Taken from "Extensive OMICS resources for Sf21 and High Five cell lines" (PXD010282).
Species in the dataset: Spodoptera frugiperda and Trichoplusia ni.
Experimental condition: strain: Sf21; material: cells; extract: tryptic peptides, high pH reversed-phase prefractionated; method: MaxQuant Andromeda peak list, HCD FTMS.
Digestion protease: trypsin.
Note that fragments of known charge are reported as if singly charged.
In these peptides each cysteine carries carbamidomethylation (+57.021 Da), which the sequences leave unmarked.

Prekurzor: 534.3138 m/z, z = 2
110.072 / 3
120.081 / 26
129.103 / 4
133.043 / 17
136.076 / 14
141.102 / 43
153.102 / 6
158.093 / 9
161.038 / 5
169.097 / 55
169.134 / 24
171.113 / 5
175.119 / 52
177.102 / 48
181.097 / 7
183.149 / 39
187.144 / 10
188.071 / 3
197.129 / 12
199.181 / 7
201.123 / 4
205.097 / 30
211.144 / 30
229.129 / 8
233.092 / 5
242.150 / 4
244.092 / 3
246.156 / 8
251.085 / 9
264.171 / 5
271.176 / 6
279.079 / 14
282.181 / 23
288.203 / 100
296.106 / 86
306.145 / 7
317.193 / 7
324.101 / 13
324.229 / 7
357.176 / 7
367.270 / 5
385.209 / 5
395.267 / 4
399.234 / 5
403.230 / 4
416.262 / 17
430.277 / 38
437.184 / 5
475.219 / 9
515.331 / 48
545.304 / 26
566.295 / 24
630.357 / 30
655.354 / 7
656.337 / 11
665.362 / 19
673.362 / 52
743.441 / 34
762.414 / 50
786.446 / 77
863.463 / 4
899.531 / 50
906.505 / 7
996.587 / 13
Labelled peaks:
* 175.119 = y1+
* 246.156 = y2+
* 317.193 = y3+
* 430.277 = y4+
* 545.304 = y5+
* 673.362 = y6+
* 786.446 = y7+
* 899.531 = y8+
* 996.587 = y9+
* 169.097 = b2+
* 282.181 = b3+
* 395.267 = b4+
* 158.093 = y1-NH3+
* 229.129 = y2-NH3+
* 655.354 = y6-H2O+
* 656.337 = y6-NH3+
* 385.209 = y7-NH3++
* 264.171 = b3-H2O+
* 141.102 = a2+
* 367.270 = a4+
* 324.229 = internal-PLL
* 357.176 = internal-LQD
Best hit: APLLQDLAAR (very strong)
Modified residues: none
Theoretical neutral mass: 1066.6135 Da
Bonds covered: 9 of 9
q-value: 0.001
Residues the ladder does not order: none